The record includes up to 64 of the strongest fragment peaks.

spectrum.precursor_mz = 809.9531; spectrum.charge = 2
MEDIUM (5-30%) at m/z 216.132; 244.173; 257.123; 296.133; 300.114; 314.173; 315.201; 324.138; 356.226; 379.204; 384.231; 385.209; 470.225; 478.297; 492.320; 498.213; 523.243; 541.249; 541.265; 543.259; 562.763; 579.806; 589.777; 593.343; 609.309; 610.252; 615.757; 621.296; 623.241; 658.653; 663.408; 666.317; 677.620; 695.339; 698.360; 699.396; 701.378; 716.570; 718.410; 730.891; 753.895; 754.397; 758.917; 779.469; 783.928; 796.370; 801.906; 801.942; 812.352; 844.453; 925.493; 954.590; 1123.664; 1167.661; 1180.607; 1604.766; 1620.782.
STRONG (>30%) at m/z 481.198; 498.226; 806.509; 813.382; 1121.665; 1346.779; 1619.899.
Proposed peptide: NASGPAPAFPPLALAPK, 0.30; or anything else, 0.70
Identified fragments: y3 = 315.20, b6-NH3 = 481.20, b6 = 498.23, b8 = 666.32, y8 = 806.51, b9 = 813.38, y11 = 1121.67, y14 = 1346.78

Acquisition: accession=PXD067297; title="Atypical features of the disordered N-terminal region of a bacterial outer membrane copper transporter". The sample was sourced from Caulobacter vibrioides NA1000. Sample conditions: strain: NA1000; medium: PYE. Enzyme used for proteolysis: trypsin. Instrument of acquisition: timsTOF Pro.